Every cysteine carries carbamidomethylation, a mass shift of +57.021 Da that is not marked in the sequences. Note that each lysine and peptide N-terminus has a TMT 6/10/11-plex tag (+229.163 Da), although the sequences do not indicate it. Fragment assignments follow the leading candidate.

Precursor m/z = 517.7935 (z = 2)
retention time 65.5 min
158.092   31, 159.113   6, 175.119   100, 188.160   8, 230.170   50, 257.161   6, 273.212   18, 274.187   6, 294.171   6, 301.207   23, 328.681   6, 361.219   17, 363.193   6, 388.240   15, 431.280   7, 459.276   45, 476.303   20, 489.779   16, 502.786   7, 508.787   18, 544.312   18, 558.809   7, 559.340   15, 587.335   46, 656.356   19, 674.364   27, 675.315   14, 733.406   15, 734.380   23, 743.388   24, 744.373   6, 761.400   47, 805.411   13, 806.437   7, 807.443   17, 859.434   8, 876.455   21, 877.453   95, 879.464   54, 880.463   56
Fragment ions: 175.119 [y1] | 274.187 [y2] | 361.219 [y3] | 734.380 [y7] | 301.207 [b1] | 388.240 [b2] | 459.276 [b3] | 587.335 [b4] | 674.364 [b5] | 761.400 [b6] | 158.092 [y1-NH3] | 257.161 [y2-NH3] | 656.356 [b5-H2O] | 743.388 [b6-H2O] | 744.373 [b6-NH3] | 273.212 [a1] | 431.280 [a3] | 559.340 [a4] | 733.406 [a6] | 508.787 [parent-H2O 2+] | 230.170 [tag ion]
Leading candidate: ASAQSSVR
Conf.: 0.99
Alternatives: -
Formula: C39[13C]4H76N13[15N]O15
Calculated monoisotopic mass: 1033.5719 Da
Cleavages seen: 7 of 7
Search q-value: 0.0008
Protein: Arf-GAP with coiled-coil, ANK repeat and PH domain-containing protein 2 (ACAP2, Q15057)
Position in protein: 552-559

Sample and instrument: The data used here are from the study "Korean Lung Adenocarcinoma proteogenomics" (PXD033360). The sample was taken from Homo sapiens. Conditions of this sample: material: lung tissue; clinical group: never-smoker lung adenocarcinoma without EGFR or ALK alteration; extract: tryptic peptides, high-pH reversed-phase fraction, global proteome; fraction: 23. The enzyme used for digestion was trypsin. Fragmentation: HCD; instrument: Q Exactive.